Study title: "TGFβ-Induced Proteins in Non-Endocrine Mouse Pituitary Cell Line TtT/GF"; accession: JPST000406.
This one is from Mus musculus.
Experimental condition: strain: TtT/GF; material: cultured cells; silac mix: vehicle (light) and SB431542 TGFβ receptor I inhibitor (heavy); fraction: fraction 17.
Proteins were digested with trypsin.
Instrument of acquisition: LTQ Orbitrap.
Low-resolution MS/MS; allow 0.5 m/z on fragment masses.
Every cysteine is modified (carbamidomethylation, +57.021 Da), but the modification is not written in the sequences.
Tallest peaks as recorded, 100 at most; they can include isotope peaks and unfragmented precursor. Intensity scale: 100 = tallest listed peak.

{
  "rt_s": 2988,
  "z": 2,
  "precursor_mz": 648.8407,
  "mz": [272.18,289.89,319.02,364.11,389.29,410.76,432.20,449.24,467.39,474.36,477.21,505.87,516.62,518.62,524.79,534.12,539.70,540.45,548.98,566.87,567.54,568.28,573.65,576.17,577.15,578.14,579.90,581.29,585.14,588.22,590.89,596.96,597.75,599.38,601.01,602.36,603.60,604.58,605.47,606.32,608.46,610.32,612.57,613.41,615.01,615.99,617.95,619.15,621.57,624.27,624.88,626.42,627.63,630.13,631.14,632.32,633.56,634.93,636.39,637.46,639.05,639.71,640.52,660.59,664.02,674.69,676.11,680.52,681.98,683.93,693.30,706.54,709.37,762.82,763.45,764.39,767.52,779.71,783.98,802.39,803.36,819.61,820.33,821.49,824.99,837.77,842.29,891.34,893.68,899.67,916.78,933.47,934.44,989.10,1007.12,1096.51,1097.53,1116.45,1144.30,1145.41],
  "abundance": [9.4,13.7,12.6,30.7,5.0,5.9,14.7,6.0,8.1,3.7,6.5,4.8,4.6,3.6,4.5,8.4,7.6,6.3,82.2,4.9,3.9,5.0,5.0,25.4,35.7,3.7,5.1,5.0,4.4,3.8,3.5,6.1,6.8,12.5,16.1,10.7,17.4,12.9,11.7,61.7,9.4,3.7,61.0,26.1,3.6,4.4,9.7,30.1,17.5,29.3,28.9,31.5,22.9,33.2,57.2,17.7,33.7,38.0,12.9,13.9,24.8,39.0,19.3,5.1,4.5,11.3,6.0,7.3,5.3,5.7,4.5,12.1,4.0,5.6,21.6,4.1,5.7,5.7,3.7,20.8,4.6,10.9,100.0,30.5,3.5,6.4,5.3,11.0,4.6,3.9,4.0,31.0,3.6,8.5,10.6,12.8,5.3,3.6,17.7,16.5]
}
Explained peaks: {"289.89": "y2 +HK(+6)", "763.45": "y6", "820.33": "y7 +G", "933.47": "y8 +L", "467.39": "y8^2", "1096.51": "y9 +Y", "548.98": "y9^2", "364.11": "b3 +AEY", "477.21": "b4 +L", "534.12": "b5 +G", "1144.30": "b10", "272.18": "y2-18", "802.39": "y7-18", "449.24": "a4", "639.71": "precursor-18^2", "764.39": "y6 isotope", "821.49": "y7 isotope", "934.44": "y8 isotope", "1097.53": "y9 isotope"}
Proposed sequence: AEYLGSCLLHK(+6), very strong, 99%
Chemical formula: C51[13C]6H91N15O17S
Precursor mass error: +2.2 ppm
Explained intensity: 30%
Protein: Long-chain-fatty-acid--CoA ligase 5 (Acsl5, Q8JZR0)
Residues: 115-125
Taxon: Mus musculus
Observed mass: 1295.667 Da
Residues the ladder does not order: A1-E2, S6-L9